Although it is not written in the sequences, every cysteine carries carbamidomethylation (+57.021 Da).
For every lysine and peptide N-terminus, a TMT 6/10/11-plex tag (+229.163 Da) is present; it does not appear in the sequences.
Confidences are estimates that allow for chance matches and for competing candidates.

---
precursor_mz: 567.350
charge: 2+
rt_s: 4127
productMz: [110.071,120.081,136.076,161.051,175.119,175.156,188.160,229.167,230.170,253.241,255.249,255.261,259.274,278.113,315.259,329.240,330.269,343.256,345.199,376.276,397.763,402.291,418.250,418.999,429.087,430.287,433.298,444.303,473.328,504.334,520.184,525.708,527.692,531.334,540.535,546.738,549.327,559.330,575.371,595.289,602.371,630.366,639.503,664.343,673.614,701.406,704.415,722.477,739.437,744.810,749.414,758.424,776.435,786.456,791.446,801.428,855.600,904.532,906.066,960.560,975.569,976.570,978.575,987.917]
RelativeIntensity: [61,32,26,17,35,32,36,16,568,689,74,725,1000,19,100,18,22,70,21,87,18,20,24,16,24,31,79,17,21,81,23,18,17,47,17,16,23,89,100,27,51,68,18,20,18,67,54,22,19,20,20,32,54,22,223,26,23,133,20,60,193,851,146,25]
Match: LSEAAGK
P(correct): 0.99
Other possibilities: none close
Molecular formula: C44[13C]8H90N10[15N]2O15; Theoretical neutral mass: 1132.6858 Da; Intensity explained: 27%; Precursor neutral mass: 1132.685 Da
Assignments:
y1 376.28
y2 433.30
y3 504.33
y4 575.37
y5 704.42
y6 791.45
b1 343.26
b2 430.29
b3 559.33
b4 630.37
b5 701.41
b6 758.42
a1 315.26
a2 402.29
a3 531.33
a4 602.37
intact tag 230.17

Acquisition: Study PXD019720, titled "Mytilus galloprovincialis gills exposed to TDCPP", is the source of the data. The material is from Mytilus galloprovincialis. The protein sample was treated with trypsin for digestion. Spectra from LTQ Orbitrap Elite.